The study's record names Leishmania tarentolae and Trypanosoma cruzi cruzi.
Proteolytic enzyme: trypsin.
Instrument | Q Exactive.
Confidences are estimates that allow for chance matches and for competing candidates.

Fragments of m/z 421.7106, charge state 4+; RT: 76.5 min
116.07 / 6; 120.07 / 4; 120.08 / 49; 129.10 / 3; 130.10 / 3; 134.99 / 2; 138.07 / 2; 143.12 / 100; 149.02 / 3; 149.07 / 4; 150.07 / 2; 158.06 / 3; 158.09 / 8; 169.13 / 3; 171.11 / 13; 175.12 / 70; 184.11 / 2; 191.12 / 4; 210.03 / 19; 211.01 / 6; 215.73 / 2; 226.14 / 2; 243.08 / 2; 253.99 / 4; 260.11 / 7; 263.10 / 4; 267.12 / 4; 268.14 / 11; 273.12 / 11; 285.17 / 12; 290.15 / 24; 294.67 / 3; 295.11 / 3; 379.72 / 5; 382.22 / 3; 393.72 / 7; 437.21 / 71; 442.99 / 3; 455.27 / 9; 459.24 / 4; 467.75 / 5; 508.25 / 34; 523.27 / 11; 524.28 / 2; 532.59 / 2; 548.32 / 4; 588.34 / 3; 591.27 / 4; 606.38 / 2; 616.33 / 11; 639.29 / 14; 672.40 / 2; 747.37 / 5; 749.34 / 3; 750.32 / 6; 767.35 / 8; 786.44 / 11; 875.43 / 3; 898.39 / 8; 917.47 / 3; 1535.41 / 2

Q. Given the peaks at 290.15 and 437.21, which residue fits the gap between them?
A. Gap of 147.06 observed, consistent with residue mass 147.07 for phenylalanine (F).

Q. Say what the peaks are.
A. 175.12 -> y1; 290.15 -> y2; 437.21 -> y3; 508.25 -> y4; 639.29 -> y5; 767.35 -> y6; 898.39 -> y7; 171.11 -> b2; 455.27 -> b4; 786.44 -> b7; 393.72 -> b7^2+; 917.47 -> b8; 459.24 -> b8^2+; 523.27 -> b9^2+; 158.09 -> y1-NH3; 273.12 -> y2-NH3; 749.34 -> y6-H2O; 750.32 -> y6-NH3; 143.12 -> a2; 260.11 -> MQ internal; 263.10 -> FD internal; 285.17 -> QR internal; 382.22 -> QRP internal; 591.27 -> PPHMQ internal; 120.08 -> immonium F

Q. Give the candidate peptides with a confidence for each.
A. GIQRPPHMQMAFDR
Match probability: 0.99